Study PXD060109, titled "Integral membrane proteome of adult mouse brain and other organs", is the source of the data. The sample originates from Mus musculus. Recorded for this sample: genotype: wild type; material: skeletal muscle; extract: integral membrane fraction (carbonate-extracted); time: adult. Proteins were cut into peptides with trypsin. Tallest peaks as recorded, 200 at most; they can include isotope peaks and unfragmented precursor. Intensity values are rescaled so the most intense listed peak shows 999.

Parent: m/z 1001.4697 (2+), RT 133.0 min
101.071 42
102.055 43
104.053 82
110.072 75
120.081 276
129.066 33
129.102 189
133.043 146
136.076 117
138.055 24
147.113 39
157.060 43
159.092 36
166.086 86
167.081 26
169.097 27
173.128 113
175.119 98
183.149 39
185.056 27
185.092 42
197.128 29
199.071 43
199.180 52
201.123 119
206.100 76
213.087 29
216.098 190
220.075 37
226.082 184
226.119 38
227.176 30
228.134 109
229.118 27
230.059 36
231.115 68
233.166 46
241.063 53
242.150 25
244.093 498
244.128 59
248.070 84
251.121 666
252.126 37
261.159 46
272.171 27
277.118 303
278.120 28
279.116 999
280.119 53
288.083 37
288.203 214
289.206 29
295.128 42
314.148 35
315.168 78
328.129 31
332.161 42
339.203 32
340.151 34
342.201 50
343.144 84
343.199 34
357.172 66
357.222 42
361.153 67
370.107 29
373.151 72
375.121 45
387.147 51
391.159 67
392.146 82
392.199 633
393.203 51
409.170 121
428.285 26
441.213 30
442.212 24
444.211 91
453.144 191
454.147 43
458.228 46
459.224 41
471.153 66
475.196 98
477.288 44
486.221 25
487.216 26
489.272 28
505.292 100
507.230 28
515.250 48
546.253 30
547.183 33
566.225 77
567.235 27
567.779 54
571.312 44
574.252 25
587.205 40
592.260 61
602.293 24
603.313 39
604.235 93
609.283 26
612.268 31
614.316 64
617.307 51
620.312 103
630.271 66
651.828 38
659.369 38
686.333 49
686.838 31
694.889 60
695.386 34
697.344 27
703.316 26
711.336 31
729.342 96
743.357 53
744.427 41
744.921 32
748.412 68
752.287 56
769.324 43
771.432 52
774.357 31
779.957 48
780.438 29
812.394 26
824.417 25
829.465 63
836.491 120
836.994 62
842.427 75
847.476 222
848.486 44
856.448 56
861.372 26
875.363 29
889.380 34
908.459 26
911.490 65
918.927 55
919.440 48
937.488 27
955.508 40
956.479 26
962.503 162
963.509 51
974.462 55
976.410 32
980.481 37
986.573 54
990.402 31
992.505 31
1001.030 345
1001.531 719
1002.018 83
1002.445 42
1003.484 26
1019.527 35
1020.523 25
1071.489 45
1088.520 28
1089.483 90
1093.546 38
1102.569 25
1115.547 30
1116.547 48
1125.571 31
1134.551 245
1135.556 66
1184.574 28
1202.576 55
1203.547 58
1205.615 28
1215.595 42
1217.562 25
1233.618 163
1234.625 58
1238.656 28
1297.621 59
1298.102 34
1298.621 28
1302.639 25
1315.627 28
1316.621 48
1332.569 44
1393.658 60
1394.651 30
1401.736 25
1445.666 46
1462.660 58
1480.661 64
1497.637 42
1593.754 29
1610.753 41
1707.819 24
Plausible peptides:
1. MFIIDKVDGDVC(cam)SLNEF (prob. 99%)
Mods: carbamidomethylation on C12
Intensity explained: 54%
Protein match: Sarcoplasmic/endoplasmic reticulum calcium ATPase 1 (Atp2a1, Q8R429)
Organism: Mus musculus
Precursor neutral mass: 2000.925 Da
What each peak is:
279.116 → b2
251.121 → a2
392.199 → b3
244.093 → int NE
277.118 → y2-H2O
120.081 → imm(F)
1134.551 → b10
847.476 → b7
216.098 → int NE-CO
226.082 → int NE-H2O
1233.618 → b11
962.503 → b8
133.043 → imm(C(cam))
409.170 → y3
201.123 → int SL
173.128 → int SL-CO
228.134 → int LN
620.312 → b5
505.292 → b4
475.196 → int C(cam)SLN
444.211 → int SLNE
166.086 → y1
343.144 → int C(cam)SL-H2O
248.070 → int C(cam)S
104.053 → imm(M)
392.146 → y3-NH3
315.168 → int SLN
748.412 → b6
391.159 → y3-H2O
361.153 → int C(cam)SL
1135.556 → b10 iso1
1480.661 → b13
829.465 → b7-H2O
592.260 → y5-NH3
1393.658 → b12
244.128 → int DK
1462.660 → b13-H2O
1234.625 → b11 iso1
752.287 → y6-NH3
918.927 → b16++
567.779 → b10++
280.119 → b2 iso1
199.180 → int II-CO
617.307 → b11++
963.509 → b8 iso1
393.203 → b3 iso1
342.201 → int IID
1116.547 → b10-H2O
233.166 → int FI-CO
261.159 → int FI
848.486 → b7 iso1
477.288 → a4
102.055 → imm(E)
769.324 → y6
1497.637 → y13
295.128 → y2
1215.595 → b11-H2O
1610.753 → y14
252.126 → a2 iso1
288.083 → int DGD
220.075 → int C(cam)S-CO
230.059 → int C(cam)S-H2O
1019.527 → b9
343.199 → int DKV
1394.651 → b12 iso1
227.176 → int II
1593.754 → b14
278.120 → y2-H2O iso1
489.272 → int FIID
229.118 → int ID
609.283 → y5
1020.523 → b9 iso1
602.293 → b5-H2O
1707.819 → b15